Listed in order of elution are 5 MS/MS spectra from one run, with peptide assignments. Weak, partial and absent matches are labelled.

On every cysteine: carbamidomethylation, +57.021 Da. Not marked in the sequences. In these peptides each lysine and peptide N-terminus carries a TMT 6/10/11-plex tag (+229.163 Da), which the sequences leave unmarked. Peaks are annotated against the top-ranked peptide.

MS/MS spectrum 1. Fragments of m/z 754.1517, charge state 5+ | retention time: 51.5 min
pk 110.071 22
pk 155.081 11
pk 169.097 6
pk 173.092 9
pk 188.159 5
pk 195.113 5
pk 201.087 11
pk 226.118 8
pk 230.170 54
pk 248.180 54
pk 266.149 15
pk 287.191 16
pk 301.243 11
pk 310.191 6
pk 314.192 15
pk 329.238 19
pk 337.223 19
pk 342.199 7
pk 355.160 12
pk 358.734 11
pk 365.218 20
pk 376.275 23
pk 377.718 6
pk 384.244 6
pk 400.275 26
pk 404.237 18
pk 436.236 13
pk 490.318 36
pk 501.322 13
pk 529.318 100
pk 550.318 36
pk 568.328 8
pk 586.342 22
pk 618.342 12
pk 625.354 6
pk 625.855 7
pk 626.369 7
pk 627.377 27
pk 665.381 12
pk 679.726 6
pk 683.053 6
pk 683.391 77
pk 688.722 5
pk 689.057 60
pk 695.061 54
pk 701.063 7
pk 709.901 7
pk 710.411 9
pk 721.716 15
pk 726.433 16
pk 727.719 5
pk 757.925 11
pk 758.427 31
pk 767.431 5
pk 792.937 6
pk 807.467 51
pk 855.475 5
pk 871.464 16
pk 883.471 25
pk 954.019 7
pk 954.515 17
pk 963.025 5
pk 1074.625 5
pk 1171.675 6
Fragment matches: no assignments
Likeliest peptide: unassigned

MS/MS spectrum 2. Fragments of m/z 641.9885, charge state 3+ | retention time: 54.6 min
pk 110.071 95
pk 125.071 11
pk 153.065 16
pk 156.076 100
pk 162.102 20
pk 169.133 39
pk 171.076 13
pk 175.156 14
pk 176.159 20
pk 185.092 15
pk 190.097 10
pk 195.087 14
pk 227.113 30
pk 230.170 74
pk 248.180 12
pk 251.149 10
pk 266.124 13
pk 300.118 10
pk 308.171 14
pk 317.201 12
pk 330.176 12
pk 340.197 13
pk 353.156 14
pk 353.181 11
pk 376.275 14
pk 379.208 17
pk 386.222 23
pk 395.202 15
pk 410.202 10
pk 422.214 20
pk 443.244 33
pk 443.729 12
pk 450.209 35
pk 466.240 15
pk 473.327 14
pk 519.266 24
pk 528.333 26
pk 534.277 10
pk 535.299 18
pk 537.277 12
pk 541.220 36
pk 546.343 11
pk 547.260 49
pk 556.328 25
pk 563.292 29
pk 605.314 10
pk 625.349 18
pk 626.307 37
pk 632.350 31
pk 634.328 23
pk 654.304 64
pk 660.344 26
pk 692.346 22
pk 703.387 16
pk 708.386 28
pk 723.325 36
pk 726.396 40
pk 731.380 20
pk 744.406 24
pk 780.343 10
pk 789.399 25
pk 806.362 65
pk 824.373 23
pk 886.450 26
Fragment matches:
- 156.076: y1
- 227.113: y2
- 340.197: y3
- 534.277: y5
- 605.314: y6
- 692.346: y7
- 789.399: y8
- 395.202: y8++
- 886.450: y9
- 443.729: y9++
- 317.201: b1
- 541.220: b3
- 654.304: b4
- 386.222: b2-H3PO4
- 443.244: b3-H3PO4
- 556.328: b4-H3PO4
- 723.325: b5-H2O
- 744.406: b6-H3PO4
- 824.373: b6-H2O
- 626.307: a4
- 266.124: AGH internal
- 308.171: GHL internal
- 353.156: SAGH internal
- 353.181: PPSA internal
- 379.208: AGHL internal
- 410.202: PPSAG internal
- 450.209: PSAGH internal
- 547.260: PPSAGH internal
- 563.292: PSAGHL internal
- 110.071: Imm-H
- 230.170: whole tag
Likeliest peptide: SS[Phospho]GLSTPVPPSAGHLAH, probability 0.98
Modifications: phosphorylation on S2 | Taxon: Homo sapiens | Order not fixed by the main ion series: S2-G3, S5-V8, G13-H14

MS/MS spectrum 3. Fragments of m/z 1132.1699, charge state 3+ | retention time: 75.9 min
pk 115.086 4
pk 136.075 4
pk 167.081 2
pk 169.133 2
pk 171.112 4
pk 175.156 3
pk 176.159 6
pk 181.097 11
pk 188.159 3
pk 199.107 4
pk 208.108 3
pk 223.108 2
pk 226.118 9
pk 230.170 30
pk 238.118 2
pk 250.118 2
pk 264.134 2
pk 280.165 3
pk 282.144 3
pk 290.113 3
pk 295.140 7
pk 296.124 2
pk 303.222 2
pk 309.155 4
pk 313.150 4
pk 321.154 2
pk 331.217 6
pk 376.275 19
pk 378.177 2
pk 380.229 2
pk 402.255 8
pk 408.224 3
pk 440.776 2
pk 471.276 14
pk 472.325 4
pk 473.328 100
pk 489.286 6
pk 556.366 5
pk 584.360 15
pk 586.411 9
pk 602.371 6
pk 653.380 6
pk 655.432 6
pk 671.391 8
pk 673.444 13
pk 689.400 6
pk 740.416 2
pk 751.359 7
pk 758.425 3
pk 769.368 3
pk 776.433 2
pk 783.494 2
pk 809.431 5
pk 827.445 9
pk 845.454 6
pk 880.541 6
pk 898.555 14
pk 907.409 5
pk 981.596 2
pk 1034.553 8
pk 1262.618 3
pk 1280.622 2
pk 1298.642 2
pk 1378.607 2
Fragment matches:
- 376.275: y1
- 473.328: y2
- 586.411: y3
- 673.444: y4
- 898.555: y6
- 331.217: b1
- 402.255: b2
- 489.286: b3
- 602.371: b4
- 689.400: b5
- 776.433: b6
- 655.432: y4-H2O
- 783.494: y5-H2O
- 880.541: y6-H2O
- 440.776: y6-H2O++
- 981.596: y7-H3PO4
- 471.276: b3-H2O
- 584.360: b4-H2O
- 671.391: b5-H2O
- 758.425: b6-H2O
- 845.454: b7-H3PO4
- 303.222: a1
- 171.112: PT-CO internal
- 181.097: PT-H2O internal
- 199.107: PT internal
- 226.118: PQ internal
- 295.140: PQS-H2O internal
- 313.150: PQS internal
- 136.075: Imm-Y
- 230.170: whole tag
Likeliest peptide: TASISSS[Phospho]PSEGT[Phospho]PTVGSYGCT[Phospho]PQSLPK, probability 0.55; alternatively TASISSS[Phospho]PS[Phospho]EGTPTVGSYGCT[Phospho]PQSLPK, probability 0.20; alternatively TASISSS[Phospho]PSEGT[Phospho]PTVGS[Phospho]YGCTPQSLPK, probability 0.05; alternatively TASISSS[Phospho]PS[Phospho]EGT[Phospho]PTVGSYGCTPQSLPK, probability 0.05
Taxon: Homo sapiens

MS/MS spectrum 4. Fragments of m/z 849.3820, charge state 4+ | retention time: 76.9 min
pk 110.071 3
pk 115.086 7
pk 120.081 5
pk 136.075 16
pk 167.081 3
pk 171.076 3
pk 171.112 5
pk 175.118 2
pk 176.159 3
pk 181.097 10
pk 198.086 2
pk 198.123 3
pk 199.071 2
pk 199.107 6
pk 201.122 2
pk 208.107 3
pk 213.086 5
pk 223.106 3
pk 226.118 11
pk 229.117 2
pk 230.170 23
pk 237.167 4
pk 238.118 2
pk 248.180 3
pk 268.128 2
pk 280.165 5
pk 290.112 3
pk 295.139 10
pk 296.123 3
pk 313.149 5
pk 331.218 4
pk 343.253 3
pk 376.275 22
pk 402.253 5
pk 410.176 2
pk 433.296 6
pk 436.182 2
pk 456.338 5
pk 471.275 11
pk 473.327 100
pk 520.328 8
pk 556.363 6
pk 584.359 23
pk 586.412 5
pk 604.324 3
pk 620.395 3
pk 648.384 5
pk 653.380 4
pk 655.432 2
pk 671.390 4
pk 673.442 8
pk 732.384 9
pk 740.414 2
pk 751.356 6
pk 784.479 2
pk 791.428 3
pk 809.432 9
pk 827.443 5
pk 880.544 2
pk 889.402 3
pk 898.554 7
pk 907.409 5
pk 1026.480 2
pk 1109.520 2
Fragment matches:
- 376.275: y1
- 473.327: y2
- 237.167: y2++
- 586.412: y3
- 673.442: y4
- 898.554: y6
- 331.218: b1
- 402.253: b2
- 655.432: y4-H2O
- 784.479: y5-NH3
- 880.544: y6-H2O
- 471.275: b3-H3PO4
- 584.359: b4-H3PO4
- 671.390: b5-H3PO4
- 751.356: b5-H2O
- 171.112: TP-CO internal
- 181.097: TP-H2O internal
- 198.123: PQ-CO internal
- 199.107: TP internal
- 201.122: IS internal
- 226.118: PQ internal
- 295.139: PQS-H2O internal
- 313.149: PQS internal
- 136.075: Imm-Y
- 230.170: whole tag
Likeliest peptide: TAS[Phospho]ISS[Phospho]S[Phospho]PSEGTPTVGSYGCTPQSLPK, probability 0.25; alternatively TAS[Phospho]ISS[Phospho]SPSEGT[Phospho]PTVGSYGCTPQSLPK, probability 0.20; alternatively TAS[Phospho]ISS[Phospho]SPSEGTPTVGSYGCT[Phospho]PQSLPK, probability 0.10; alternatively TAS[Phospho]ISS[Phospho]SPSEGTPTVGS[Phospho]YGCTPQSLPK, probability 0.05

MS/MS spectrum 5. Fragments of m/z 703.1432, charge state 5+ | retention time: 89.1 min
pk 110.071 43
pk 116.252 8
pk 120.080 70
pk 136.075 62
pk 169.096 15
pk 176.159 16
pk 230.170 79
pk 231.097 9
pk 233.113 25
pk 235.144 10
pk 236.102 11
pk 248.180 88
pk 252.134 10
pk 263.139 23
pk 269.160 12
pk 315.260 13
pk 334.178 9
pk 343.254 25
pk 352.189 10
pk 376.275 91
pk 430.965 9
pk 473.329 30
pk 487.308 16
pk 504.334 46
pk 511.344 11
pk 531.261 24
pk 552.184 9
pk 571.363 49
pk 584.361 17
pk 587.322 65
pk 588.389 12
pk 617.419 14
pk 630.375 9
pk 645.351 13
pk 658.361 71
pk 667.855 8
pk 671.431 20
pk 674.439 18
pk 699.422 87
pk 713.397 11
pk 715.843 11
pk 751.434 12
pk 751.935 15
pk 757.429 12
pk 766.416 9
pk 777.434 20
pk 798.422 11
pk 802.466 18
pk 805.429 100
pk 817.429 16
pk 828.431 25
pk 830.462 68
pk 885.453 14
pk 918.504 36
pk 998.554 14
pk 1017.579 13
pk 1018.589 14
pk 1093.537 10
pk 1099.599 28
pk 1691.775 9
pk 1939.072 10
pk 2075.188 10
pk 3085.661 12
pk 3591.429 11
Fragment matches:
- 376.275: y1
- 504.334: y2
- 617.419: y3
- 674.439: y4
- 751.434: y9++
- 343.254: b1
- 587.322: b3
- 658.361: b4
- 805.429: b5
- 918.504: b6
- 1017.579: b7
- 487.308: y2-NH3
- 315.260: a1
- 777.434: a5
- 584.361: EPK internal
- 713.397: EEPK internal
- 828.431: PKEEN[Deamidated] internal
- 885.453: PKEEN[Deamidated]G internal
- 120.080: Imm-F
- 230.170: whole tag
- 751.935: y9++ isotope
- 1018.589: b7 isotope
Likeliest peptide: LEDAFIVIS[Phospho]DS[Phospho]DGEEPKEEN[Deamidated]GLQK selected as M+1, probability 0.75; alternatively LEDAFIVIS[Phospho]DS[Phospho]DGEEPKEENGLQK selected as M+2, probability 0.15
Taxon: Homo sapiens

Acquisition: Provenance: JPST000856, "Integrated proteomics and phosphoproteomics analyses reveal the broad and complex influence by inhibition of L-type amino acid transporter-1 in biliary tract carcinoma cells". The sample was prepared from Homo sapiens. Cells treated with JPH203 for 1 day; proteins digested, TMT-labelled, phosphopeptides enriched by immobilized metal affinity chromatography (IMAC) or whole proteome analysed; fractionated; LC-MS/MS on Q Exactive with MS2-based TMT quantitation. Conditions of this sample: strain: KKU-100; material: biliary tract cancer cells; extract: IMAC phosphopeptide enrichment. Cleaved with trypsin. Acquired on Q Exactive.